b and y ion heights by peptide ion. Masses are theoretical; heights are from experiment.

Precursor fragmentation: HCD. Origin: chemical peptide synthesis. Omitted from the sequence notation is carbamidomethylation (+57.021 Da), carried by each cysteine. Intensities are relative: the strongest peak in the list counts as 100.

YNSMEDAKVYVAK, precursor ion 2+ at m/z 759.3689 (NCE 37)
147.113(47) [y1]
218.150(74) [y2]
278.114(100) [b2]
317.218(23) [y3]
365.146(49) [b3]
480.282(51) [y4]
496.186(1) [b4]
511.779(2) [y9^2]
577.300(20) [y10^2]
579.350(30) [y5]
620.816(11) [y11^2]
625.229(2) [b5]
677.837(2) [y12^2]
707.445(13) [y6]
778.482(29) [y7]
811.293(2) [b7]
893.509(28) [y8]
939.388(2) [b8]
1022.552(30) [y9]
1038.456(12) [b9]
1153.592(11) [y10]
1201.519(4) [b10]
1240.624(15) [y11]

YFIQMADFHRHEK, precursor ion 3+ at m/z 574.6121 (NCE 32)
147.113(8) [y1]
276.155(5) [y2]
311.139(36) [b2]
353.691(2) [y5^2]
413.214(7) [y3]
424.223(2) [b3]
427.225(12) [y6^2]
484.738(4) [y7^2]
520.257(8) [y8^2]
552.282(2) [b4]
569.315(10) [y4]
577.260(12) [b9^2]
585.777(29) [y9^2]
649.807(37) [y10^2]
655.311(2) [b10^2]
706.349(100) [y11^2]
779.883(31) [y12^2]
853.443(14) [y6]
968.470(11) [y7]
1039.507(13) [y8]
1153.514(2) [b9]
1170.547(15) [y9]
1298.606(2) [y10]

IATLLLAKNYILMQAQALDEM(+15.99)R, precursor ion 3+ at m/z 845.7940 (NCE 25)
175.119(8) [y1]
185.128(8) [b2]
286.176(10) [b3]
322.154(14) [y2]
399.260(20) [b4]
439.705(10) [y7^2]
451.197(25) [y3]
469.805(5) [b9^2]
475.224(6) [y8^2]
512.344(25) [b5]
539.253(8) [y9^2]
551.337(26) [b10^2]
566.224(68) [y4]
604.774(15) [y10^2]
607.879(56) [b11^2]
625.428(21) [b6]
661.316(7) [y11^2]
664.421(43) [b12^2]
679.308(82) [y5]
696.465(19) [b7]
729.941(15) [b13^2]
750.345(93) [y6]
793.971(9) [b14^2]
824.560(6) [b8]
829.489(41) [b15^2]
878.404(96) [y7]
893.518(3) [b16^2]
920.458(8) [y15^2]
929.037(46) [b17^2]
938.603(20) [b9]
949.441(100) [y8]
955.977(12) [y16^2]
1012.519(13) [y17^2]
1069.061(8) [y18^2]
1077.499(53) [y9]
1101.667(55) [b10]
1125.603(5) [y19^2]
1176.127(6) [y20^2]
1208.540(36) [y10]
1211.645(2) [y21^2]
1214.751(80) [b11]
1321.624(17) [y11]
1327.835(51) [b12]
1458.875(26) [b13]
1586.934(6) [b14]
1657.971(5) [b15]

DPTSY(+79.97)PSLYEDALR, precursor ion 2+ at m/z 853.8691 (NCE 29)
175.119(4) [y1]
213.087(9) [b2]
314.135(19) [b3]
359.240(3) [y3]
401.167(4) [b4]
474.267(3) [y4]
532.275(8) [y9^2]
603.310(4) [y5]
644.196(12) [b5]
766.373(12) [y6]
796.356(4) [y13^2]
1063.542(100) [y9]
1306.572(14) [y10]
1393.604(17) [y11]
1494.651(3) [y12]

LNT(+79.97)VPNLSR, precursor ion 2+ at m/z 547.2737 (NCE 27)
175.119(1) [y1]
228.134(12) [b2]
262.151(3) [y2]
293.669(6) [y5^2]
409.148(9) [b3]
489.278(2) [y4]
490.732(3) [y8^2]
508.217(2) [b4]
586.331(100) [y5]
685.399(8) [y6]
866.413(2) [y7]
980.456(2) [y8]